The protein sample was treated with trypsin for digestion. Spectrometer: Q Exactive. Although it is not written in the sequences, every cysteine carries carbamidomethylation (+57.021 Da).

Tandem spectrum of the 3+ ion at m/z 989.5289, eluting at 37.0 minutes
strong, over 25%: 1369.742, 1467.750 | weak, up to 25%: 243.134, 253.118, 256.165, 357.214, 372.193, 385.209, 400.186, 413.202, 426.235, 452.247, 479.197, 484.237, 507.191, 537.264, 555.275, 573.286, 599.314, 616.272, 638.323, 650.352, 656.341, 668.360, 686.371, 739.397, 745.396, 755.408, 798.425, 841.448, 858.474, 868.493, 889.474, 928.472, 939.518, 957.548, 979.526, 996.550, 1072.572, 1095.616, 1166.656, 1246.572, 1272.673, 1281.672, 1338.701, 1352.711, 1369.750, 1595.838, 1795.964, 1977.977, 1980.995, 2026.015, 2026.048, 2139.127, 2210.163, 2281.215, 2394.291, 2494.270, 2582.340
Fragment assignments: 452.247 (y4); 599.314 (y5); 656.341 (y6); 755.408 (y7); 868.493 (y8); 996.550 (y9); 1095.616 (y10); 1166.656 (y11); 1281.672 (y12); 1338.701 (y13); 1467.750 (y14); 1595.838 (y15); 798.425 (y15++); 1795.964 (y17); 2026.048 (y19); 2139.127 (y20); 2210.163 (y21); 2281.215 (y22); 2394.291 (y23); 2582.340 (y25); 256.165 (b3); 385.209 (b4); 573.286 (b6); 686.371 (b7); 638.323 (y6-H2O); 426.235 (y8-NH3++); 979.526 (y9-NH3); 889.474 (y17-H2O++); 555.275 (b6-H2O); 668.360 (b7-H2O); 739.397 (b8-H2O); 357.214 (a4); 243.134 (int LE)
Call: AALESTLAAITESLKEGDAVQLVGFGTFK
Est. probability: 0.99
Mods: none; Chemical formula: C133H216N32O44; Precursor mass error: +0.0 ppm; Share of listed intensity explained: 51%; Precursor neutral mass: 2965.565 Da; Residues whose order the peaks leave open: A1-L3, S5-T6, T11-E12, S13-L14, G26-K29